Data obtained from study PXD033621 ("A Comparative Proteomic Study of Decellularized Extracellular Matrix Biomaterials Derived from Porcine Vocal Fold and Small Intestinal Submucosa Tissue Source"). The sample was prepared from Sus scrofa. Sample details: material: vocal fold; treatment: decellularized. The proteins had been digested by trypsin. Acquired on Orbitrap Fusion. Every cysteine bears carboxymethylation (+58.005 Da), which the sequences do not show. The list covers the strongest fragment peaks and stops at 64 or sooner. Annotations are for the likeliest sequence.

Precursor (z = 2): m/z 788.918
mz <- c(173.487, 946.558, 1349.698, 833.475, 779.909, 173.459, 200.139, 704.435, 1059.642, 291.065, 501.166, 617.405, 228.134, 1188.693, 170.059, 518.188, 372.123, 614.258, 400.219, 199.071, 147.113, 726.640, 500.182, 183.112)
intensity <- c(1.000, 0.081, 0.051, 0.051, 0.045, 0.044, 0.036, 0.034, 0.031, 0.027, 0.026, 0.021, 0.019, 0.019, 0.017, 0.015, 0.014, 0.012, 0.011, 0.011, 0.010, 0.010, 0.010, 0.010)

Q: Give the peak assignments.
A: 147.113 (y1+); 617.405 (y5+); 704.435 (y6+); 833.475 (y7+); 946.558 (y8+); 1059.642 (y9+); 1188.693 (y10+); 1349.698 (y11+); 228.134 (b2+); 518.188 (b4+); 372.123 (b3-NH3+); 500.182 (b4-H2O+); 501.166 (b4-NH3+); 200.139 (a2+); 779.909 (prec-H2O++)

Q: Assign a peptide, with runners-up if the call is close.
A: QVCEIIESPLFLK (confidence 99%)

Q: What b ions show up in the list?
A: b2 and b4.

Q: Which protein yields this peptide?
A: COP9 signalosome complex subunit 6 (COPS6, A7TX81), residues 137 to 149.

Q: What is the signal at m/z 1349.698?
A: Peak m/z 1349.698 -> y11+: the last 11 residues (CEIIESPLFLK), charge 1+.